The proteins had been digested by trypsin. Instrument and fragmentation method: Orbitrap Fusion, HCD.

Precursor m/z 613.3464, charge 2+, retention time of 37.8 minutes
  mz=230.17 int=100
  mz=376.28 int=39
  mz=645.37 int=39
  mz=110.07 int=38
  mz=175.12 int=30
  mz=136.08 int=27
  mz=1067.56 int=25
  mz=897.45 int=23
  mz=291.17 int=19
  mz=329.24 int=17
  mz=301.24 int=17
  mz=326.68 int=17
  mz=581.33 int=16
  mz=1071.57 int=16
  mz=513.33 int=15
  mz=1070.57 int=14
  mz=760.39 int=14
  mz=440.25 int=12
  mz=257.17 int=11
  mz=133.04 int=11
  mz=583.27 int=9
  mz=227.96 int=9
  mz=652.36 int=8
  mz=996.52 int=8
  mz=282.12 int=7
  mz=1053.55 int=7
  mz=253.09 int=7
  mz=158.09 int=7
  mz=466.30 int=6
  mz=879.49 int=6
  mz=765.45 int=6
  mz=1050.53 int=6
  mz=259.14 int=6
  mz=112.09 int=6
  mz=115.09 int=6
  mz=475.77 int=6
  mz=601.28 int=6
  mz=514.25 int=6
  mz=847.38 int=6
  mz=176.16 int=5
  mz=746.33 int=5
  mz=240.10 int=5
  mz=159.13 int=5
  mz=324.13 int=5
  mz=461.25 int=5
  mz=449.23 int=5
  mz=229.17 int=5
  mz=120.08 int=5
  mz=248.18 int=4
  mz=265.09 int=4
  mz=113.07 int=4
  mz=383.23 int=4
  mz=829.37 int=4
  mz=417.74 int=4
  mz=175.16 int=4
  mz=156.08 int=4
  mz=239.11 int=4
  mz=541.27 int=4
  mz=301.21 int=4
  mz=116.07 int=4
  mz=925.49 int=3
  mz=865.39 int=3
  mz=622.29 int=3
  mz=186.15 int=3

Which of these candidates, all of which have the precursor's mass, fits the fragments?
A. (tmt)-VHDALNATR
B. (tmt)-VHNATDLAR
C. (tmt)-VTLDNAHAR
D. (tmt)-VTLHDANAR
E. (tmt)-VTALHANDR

(A)

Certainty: very high, 99%
Ion assignments: 110.07 -> Imm-H, 112.09 -> Imm-R-NH3, 158.09 -> y1-NH3, 175.12 -> y1, 230.17 -> cleaved tag, 259.14 -> y2-NH3, 301.24 -> a1, 324.13 -> int HDA, 326.68 -> b4^2, 329.24 -> b1, 383.23 -> b5^2, 440.25 -> b6^2, 449.23 -> y8^2, 461.25 -> y4, 466.30 -> b2, 475.77 -> b7^2, 581.33 -> b3, 645.37 -> y6, 652.36 -> b4, 760.39 -> y7, 765.45 -> b5, 879.49 -> b6, 897.45 -> y8